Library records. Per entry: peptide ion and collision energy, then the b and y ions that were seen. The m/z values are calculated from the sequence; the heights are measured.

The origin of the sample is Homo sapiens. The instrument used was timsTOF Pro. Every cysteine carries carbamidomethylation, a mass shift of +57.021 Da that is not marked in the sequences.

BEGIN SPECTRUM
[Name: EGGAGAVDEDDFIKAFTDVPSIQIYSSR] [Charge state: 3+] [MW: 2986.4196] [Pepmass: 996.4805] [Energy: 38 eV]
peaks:
372.151; 49 b5
443.188; 65 b6
525.783; 100 y9^2
542.257; 58 b7
625.330; 49 y5
738.336; 80 b15^2
753.389; 37 y6
856.454; 64 y15^2
912.996; 52 y16^2
919.908; 56 b18^2
969.442; 24 b19^2
1016.380; 32 b11
1050.558; 56 y9
1273.126; 45 y22^2
1276.533; 24 b13
1308.645; 75 y23^2
1337.156; 42 y24^2
1365.701; 27 y12
END SPECTRUM

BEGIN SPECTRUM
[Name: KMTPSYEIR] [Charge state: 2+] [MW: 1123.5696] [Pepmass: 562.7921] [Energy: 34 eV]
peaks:
260.143; 32 b2
288.203; 35 y2
361.190; 19 b3
417.246; 43 y3
545.275; 28 b5
580.309; 25 y4
667.341; 41 y5
764.394; 60 y6
837.381; 17 b7
865.441; 100 y7
996.482; 71 y8
END SPECTRUM

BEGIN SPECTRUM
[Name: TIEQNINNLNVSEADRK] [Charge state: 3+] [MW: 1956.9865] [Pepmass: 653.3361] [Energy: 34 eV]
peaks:
303.214; 55 y2
618.321; 35 y5
630.321; 71 y11^2
686.863; 45 y12^2
705.353; 60 y6
743.884; 100 y13^2
804.421; 15 y7
872.435; 66 y15^2
918.464; 42 y8
927.453; 19 b8
1031.548; 34 y9
1259.634; 25 y11
END SPECTRUM

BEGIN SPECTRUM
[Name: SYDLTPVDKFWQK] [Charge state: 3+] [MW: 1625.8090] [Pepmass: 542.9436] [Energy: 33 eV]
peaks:
366.130; 33 b3
524.285; 100 y8^2
574.809; 46 y9^2
608.319; 10 y4
851.441; 37 y6
950.509; 36 y7
1047.562; 15 y8
1148.610; 36 y9
END SPECTRUM

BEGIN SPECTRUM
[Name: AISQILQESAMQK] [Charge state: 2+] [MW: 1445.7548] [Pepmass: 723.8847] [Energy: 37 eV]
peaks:
275.171; 53 y2
400.219; 40 b4
406.212; 100 y3
564.281; 52 y5
626.387; 35 b6
693.324; 48 y6
754.446; 73 b7
821.382; 14 y7
883.488; 50 b8
934.466; 37 y8
1041.557; 35 b10
1047.550; 65 y9
1175.609; 23 y10
END SPECTRUM

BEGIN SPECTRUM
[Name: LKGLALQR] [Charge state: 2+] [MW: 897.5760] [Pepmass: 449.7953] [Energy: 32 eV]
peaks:
483.329; 39 b5
487.299; 77 y4
600.383; 35 y5
657.404; 100 y6
785.499; 68 y7
END SPECTRUM

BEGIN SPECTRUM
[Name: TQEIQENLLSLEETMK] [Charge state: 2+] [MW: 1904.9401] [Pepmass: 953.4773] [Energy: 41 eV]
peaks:
230.114; 100 b2
359.156; 62 b3
379.201; 40 y3
472.240; 46 b4
508.244; 42 y4
600.299; 40 b5
637.286; 42 y5
729.341; 43 b6
750.370; 51 y6
837.402; 48 y7
843.384; 39 b7
950.486; 42 y8
956.468; 36 b8
1063.570; 36 y9
1069.552; 35 b9
1156.584; 20 b10
1177.613; 35 y10
1306.656; 29 y11
1434.714; 39 y12
1547.799; 6 y13
END SPECTRUM

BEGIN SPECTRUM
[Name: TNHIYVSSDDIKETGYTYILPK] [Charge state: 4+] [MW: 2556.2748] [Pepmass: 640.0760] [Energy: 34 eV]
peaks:
244.166; 69 y2
353.157; 100 b3
357.250; 79 y3
466.241; 89 b4
566.749; 85 b10^2
629.304; 84 b5
633.397; 63 y5
728.373; 66 b6
915.462; 98 y16^2
END SPECTRUM

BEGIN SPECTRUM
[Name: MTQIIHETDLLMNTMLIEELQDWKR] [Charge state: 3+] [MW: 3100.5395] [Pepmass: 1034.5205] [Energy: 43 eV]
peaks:
489.293; 57 y3
604.320; 35 y4
608.820; 100 y9^2
770.879; 86 b13^2
781.406; 77 y12^2
821.402; 77 b14^2
838.427; 85 y13^2
853.424; 66 b7
943.465; 62 b16^2
960.490; 85 y15^2
974.505; 81 y7
1069.498; 33 b9
1182.582; 8 b10
1189.590; 63 y19^2
1216.632; 59 y9
1307.134; 57 b22^2
END SPECTRUM

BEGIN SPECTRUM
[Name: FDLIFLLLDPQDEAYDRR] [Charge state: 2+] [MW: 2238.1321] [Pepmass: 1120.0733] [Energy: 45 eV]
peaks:
749.423; 84 b6
809.390; 100 y6
862.507; 58 b7
975.591; 68 b8
1149.528; 31 y9
1264.555; 24 y10
END SPECTRUM

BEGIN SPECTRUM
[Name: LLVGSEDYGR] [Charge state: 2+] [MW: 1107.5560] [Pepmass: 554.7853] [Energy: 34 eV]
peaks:
227.175; 42 b2
326.244; 49 b3
395.204; 28 y3
510.231; 59 y4
639.273; 22 y5
726.305; 74 y6
783.327; 100 y7
882.395; 56 y8
995.479; 45 y9
END SPECTRUM

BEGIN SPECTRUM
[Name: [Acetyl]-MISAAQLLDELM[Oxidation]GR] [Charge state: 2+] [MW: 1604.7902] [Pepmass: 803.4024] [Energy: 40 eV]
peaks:
232.140; 50 y2
287.142; 65 b2
374.174; 100 b3
379.176; 73 y3
445.212; 87 b4
492.260; 39 y4
516.249; 67 b5
621.302; 64 y5
644.307; 36 b6
736.329; 95 y6
757.391; 71 b7
849.413; 73 y7
962.498; 66 y8
1090.556; 42 y9
1114.545; 70 b10
1161.593; 41 y10
1232.630; 51 y11
END SPECTRUM

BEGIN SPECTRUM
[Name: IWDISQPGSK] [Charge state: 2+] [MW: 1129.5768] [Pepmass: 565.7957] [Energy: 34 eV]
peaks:
234.145; 82 y2
388.219; 100 y4
415.198; 56 b3
528.282; 35 b4
603.310; 50 y6
716.394; 44 y7
831.421; 11 y8
1017.500; 11 y9
END SPECTRUM